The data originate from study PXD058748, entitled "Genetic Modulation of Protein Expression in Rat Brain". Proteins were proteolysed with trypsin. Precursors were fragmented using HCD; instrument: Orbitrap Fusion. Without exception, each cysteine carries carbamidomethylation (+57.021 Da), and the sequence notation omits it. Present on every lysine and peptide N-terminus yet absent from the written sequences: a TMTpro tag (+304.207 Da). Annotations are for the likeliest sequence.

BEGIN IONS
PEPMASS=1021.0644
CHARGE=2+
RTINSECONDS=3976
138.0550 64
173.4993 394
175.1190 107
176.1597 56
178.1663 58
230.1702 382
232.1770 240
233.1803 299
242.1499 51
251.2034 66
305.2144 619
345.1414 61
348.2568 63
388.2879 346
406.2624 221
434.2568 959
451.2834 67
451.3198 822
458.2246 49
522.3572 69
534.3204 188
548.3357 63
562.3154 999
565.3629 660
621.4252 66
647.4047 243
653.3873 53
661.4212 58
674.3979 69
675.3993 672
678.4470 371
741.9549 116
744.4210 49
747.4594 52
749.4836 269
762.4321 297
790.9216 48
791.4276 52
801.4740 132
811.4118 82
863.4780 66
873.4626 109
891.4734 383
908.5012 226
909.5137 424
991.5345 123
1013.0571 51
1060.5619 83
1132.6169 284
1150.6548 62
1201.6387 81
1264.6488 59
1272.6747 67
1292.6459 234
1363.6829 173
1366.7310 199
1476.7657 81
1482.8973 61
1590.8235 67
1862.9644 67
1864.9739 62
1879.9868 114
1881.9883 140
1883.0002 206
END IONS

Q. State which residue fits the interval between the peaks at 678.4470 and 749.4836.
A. Measured gap 71.0366 versus residue mass 71.0371: a match to alanine (A).

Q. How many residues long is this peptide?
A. Its length is 12 residues.

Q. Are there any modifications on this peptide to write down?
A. No reportable modification.

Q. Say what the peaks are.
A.
ion	m/z
int QI	242.1499
cleaved tag	305.2144
int SEQ	345.1414
a1	406.2624
b1	434.2568
y1	451.3198
int QISE	458.2246
a2	534.3204
y2-NH3	548.3357
b2	562.3154
y2	565.3629
a3	647.4047
y3-NH3	661.4212
b3	675.3993
y3	678.4470
b4-H2O	744.4210
y4	749.4836
b4	762.4321
a5	863.4780
b5-H2O	873.4626
b5	891.4734
y5	909.5137
b7	1132.6169
y7	1150.6548
a8	1264.6488
b8	1292.6459
b9	1363.6829
y9	1366.7310
b10	1476.7657
b11	1590.8235

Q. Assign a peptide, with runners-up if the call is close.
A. EQISEQLCALNK (almost certain, 99%)

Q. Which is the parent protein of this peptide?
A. Microtubule-actin cross-linking factor 1 (Macf1, D3ZHV2), residues 1505 to 1516.

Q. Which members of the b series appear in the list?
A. b1, b2, b3, b4, b5, b7, b8, b9, b10 and b11.

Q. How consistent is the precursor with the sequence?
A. Calc. m/z 1021.0658, error -1.4 ppm.